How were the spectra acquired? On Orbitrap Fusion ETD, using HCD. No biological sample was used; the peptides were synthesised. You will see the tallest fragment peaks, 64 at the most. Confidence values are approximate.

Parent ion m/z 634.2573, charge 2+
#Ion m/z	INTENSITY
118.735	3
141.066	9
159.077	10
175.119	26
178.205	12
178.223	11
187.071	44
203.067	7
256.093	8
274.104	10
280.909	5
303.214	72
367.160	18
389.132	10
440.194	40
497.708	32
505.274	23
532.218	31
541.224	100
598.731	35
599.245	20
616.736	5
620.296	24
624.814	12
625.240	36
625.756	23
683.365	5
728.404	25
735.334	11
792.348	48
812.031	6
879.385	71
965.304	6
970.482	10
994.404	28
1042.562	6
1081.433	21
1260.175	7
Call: ADSDSGDDSDKR
Match confidence: 0.99
Modified residues: none
Calculated mass: 1266.4960 Da
Mass error: +3.2 ppm
Share of listed intensity explained: 75%
Bond coverage: 10 of 11
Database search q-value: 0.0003
Residues whose order the peaks leave open: S9-D10
Peaks accounted for: y10 2+ = 541.224 | y2 = 303.214 | y8 = 879.385 | y7 = 792.348 | b2 = 187.071 | y8 2+ = 440.194 | y11 2+ = 598.731 | y9 2+ = 497.708 | y10-H2O 2+ = 532.218 | y9 = 994.404 | y1 = 175.119 | y5 = 620.296 | y4 = 505.274 | y10 = 1081.433 | y6 = 735.334 | b4 = 389.132 | a2 = 159.077 | b3 = 274.104 | b3-H2O = 256.093 | int DS = 203.067 | b10 = 965.304